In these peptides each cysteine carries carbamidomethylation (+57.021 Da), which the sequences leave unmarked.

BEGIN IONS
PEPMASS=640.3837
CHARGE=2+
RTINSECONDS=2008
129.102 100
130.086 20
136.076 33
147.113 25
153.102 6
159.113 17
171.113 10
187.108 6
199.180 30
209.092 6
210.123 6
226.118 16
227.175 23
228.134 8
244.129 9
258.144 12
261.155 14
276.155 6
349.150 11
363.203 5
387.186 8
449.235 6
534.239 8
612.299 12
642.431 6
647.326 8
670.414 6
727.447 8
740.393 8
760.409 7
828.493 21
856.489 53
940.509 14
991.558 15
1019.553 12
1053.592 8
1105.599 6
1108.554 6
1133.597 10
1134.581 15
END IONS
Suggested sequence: ILISLKYSSQK
Est. probability: 99%
Not ruled out: nothing close
Modified residues: none
Molecular formula: C59H102N14O17
Mass error: -1.5 ppm
Intensity explained: 49%
Order taken from the database: S4-L5, S8-Q10
Annotation: y1-18 129.102; Imm-Y 136.076; a2 199.180; y1 147.113; b2 227.175; y1-17 130.086; y8 940.509; y2-17 258.144; y5 612.299; y9 1053.592; y6 740.393; y4 449.235

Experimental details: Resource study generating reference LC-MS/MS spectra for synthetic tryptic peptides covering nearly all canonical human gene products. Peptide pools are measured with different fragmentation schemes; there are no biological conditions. Peptide fragmentation: HCD. No biological sample was used; the peptides were synthesised.